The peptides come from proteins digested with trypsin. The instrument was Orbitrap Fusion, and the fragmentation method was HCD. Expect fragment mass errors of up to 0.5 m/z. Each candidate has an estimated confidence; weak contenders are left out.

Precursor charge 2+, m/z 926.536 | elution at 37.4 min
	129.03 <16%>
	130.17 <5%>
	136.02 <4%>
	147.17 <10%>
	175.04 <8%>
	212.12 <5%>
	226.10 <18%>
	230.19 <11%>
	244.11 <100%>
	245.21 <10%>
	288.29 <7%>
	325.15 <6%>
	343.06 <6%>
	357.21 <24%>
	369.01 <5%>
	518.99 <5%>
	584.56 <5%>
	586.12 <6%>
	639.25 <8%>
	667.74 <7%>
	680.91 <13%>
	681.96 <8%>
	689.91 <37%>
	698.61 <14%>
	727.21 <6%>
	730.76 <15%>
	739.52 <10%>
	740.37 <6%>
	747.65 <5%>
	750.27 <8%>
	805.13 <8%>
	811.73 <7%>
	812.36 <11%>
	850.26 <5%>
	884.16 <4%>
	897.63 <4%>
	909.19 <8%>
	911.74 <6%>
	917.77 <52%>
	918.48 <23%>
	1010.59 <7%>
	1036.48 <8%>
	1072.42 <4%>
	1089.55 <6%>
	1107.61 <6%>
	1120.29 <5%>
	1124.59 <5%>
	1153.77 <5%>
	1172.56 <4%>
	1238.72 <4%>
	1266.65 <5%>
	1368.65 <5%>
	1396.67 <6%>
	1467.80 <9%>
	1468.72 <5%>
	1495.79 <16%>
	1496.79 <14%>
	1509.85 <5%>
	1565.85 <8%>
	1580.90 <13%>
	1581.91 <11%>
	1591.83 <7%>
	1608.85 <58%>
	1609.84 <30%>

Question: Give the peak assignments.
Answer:
m/z 244.11: y2
m/z 1608.85: b15
m/z 917.77: prec-H2O²⁺
m/z 689.91: b13-H2O²⁺
m/z 1609.84: b15+i
m/z 357.21: y3
m/z 918.48: prec-NH3²⁺
m/z 226.10: y2-H2O
m/z 1495.79: b14
m/z 129.03: y1-H2O
m/z 1496.79: b14+i
m/z 1580.90: a15
m/z 230.19: b2
m/z 812.36: y15²⁺
m/z 739.52: b14-H2O²⁺
m/z 147.17: y1
m/z 1467.80: a14
m/z 805.13: b15²⁺
m/z 1591.83: b15-NH3
m/z 1010.59: b9
m/z 1396.67: b13
m/z 325.15: b3-H2O
m/z 343.06: b3
m/z 1107.61: b10-NH3
m/z 212.12: b2-H2O
m/z 1509.85: y14
m/z 1124.59: b10
m/z 1368.65: a13
m/z 1238.72: b11

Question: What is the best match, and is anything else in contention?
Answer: QTLPLRTTVNNGTVLPK
Probability: 99%

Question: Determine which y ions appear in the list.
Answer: y1, y2, y3, y14 and y15.

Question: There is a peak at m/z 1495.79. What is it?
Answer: Identity of m/z 1495.79: b14 - the first 14 residues (QTLPLRTTVNNGTV), charge 1+.